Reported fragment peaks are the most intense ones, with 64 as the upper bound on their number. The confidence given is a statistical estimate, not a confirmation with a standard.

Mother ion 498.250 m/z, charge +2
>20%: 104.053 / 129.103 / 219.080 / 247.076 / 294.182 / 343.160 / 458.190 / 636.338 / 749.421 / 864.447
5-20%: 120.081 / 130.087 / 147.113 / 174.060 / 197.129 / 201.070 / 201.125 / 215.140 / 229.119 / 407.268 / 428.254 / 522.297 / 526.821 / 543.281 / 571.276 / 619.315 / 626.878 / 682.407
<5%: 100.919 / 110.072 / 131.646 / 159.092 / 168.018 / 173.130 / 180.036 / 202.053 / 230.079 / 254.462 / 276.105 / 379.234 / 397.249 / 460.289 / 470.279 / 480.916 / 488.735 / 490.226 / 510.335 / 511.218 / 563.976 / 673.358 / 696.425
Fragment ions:
ion	m/z
y1 +K	147.113
y2 +F	294.182
y3 +I	407.268
y4 +D	522.297
y5 +N	636.338
y6 +L	749.421
y7 +D	864.447
b2 +MD	247.076
y1-18	129.103
y1-17	130.087
y5-17	619.315
a2	219.080
int. DL-28	201.125
int. DL	229.119
int. ND	230.079
int. DLN	343.160
int. DLND	458.190
Imm-M	104.053
Imm-F	120.081
Peptide: MDLNDIFK
Estimated probability: 99%
Formula: C44H70N10O14S | Calculated monoisotopic mass: 994.4794 Da | Bond coverage: 7 of 7 | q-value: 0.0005 | Protein match: Conserved hypothetical archaeal protein (MMP1703, Q6LWK6) | Position in protein: 52-59 | Taxon: Methanococcus maripaludis | Stretches of unproven order: none

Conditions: The study covers Nitratidesulfovibrio vulgaris str. Hildenborough and Methanococcus maripaludis S2. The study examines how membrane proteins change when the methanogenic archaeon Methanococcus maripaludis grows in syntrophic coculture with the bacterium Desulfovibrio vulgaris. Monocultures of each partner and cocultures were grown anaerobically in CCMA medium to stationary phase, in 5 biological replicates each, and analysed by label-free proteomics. Sample details: treatment: monoculture; material: whole cells; medium: CCMA medium, anaerobic, 37 °C; time: stationary phase. Peptides were generated by digestion with trypsin. Mass spectrometer Orbitrap Exploris 480, fragmentation HCD.